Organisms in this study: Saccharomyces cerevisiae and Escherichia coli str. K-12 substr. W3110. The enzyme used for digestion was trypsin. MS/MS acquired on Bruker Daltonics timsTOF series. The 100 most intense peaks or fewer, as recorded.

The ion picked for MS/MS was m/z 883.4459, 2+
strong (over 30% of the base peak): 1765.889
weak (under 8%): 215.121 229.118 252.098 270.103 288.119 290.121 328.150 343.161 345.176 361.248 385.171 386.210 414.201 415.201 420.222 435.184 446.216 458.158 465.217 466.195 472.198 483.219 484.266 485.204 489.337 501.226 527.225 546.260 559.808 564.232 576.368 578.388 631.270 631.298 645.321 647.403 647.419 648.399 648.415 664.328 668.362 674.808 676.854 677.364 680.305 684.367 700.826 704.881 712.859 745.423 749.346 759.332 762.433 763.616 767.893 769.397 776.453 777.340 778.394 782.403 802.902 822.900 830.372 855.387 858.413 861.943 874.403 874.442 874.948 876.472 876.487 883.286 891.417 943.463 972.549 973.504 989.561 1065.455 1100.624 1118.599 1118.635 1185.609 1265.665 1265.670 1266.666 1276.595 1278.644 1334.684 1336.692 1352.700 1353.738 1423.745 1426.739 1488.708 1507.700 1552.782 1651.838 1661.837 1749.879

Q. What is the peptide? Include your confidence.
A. NVEASFELNDASKTIK
ID confidence: 0.99

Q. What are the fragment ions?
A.
  1765.889 p
  1423.745 y13
  1552.782 y14
  343.161 b3
  874.948 p-H2O++ isotope
  1118.599 y10
  1352.700 y12
  989.561 y9
  1651.838 y15
  876.472 y8
  1265.670 y11
  483.219 b5-H2O
  361.248 y3
  874.442 p-H2O++
  1488.708 b14-H2O
  489.337 y4
  777.340 b7
  762.433 y7
  676.854 y12++
  501.226 b5
  414.201 b4
  767.893 y14-H2O++
  576.368 y5
  759.332 b7-H2O
  647.403 y6
  1266.666 y11 isotope
  749.346 a7
  435.184 EASF internal
  288.119 EAS internal
  415.201 b4 isotope
  559.808 y10++
  1334.684 y12-H2O
  631.270 b6-NH3